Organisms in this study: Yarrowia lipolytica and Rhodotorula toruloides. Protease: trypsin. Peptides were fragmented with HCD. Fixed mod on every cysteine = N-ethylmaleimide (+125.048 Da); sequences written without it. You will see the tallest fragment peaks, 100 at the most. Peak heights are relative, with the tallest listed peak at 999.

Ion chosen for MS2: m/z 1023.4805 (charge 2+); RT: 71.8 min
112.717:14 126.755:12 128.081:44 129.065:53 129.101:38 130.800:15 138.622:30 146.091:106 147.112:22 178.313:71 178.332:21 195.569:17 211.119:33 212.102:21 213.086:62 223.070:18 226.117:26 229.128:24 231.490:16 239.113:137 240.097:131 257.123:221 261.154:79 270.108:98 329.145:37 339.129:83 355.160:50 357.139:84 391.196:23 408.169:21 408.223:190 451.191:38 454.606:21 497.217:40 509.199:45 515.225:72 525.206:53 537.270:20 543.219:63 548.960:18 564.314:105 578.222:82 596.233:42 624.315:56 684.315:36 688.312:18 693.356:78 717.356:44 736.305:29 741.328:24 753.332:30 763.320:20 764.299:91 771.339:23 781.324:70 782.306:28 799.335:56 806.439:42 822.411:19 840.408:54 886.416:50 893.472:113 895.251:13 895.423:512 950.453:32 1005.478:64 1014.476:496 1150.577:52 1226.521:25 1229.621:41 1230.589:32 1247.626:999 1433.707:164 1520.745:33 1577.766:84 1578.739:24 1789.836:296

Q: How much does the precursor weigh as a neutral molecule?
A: 2044.946 Da = 2 × (m/z − 1.00728).

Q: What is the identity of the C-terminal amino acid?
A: K, that is, lysine.

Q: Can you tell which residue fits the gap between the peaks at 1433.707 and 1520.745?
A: gap=87.038; residue=serine (S); residue mass=87.032

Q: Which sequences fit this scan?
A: QQPDGSWPQESIEGVFNK, 99%

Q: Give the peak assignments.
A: 129.101 (y1-H2O); 147.112 (y1); 213.086 (internal-PD); 226.117 (internal-QP); 229.128 (a2); 239.113 (b2-H2O); 240.097 (b2-NH3); 257.123 (b2); 261.154 (y2); 270.108 (internal-PDG); 355.160 (internal-PQE); 357.139 (internal-PDGS); 391.196 (y3-NH3); 408.223 (y3); 451.191 (b4-H2O); 509.199 (b5-NH3); 543.219 (internal-PDGSW); 564.314 (y5); 596.233 (b6-NH3); 624.315 (y11²⁺); 684.315 (internal-PQESIE); 693.356 (y6); 717.356 (y12²⁺); 771.339 (a7); 781.324 (b7-H2O); 782.306 (b7-NH3); 799.335 (b7); 806.439 (y7); 886.416 (y16-H2O²⁺); 893.472 (y8); 895.423 (y16²⁺); 950.453 (y17-H2O²⁺); 1005.478 (y9-NH3); 1014.476 (prec-H2O²⁺); 1150.577 (y10); 1229.621 (y11-H2O); 1230.589 (y11-NH3); 1247.626 (y11); 1433.707 (y12); 1520.745 (y13); 1577.766 (y14); 1789.836 (y16)

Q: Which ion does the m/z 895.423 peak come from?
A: Peak at m/z 895.423, assigned y16²⁺: the last 16 residues (PDGSWPQESIEGVFNK), charge 2+.

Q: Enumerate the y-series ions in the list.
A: y1, y2, y3, y5, y6, y7, y8, y10, y11, y12, y13, y14 and y16.

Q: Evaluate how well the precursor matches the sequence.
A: Expected m/z 1023.4818; deviation -1.3 ppm.

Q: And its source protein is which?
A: Terpene cyclase/mutase family member (Rt10032_c06g2628, A0A511KE07, Rhodotorula toruloides), residues 698 to 715; the same sequence is also encoded elsewhere (other genes: 3).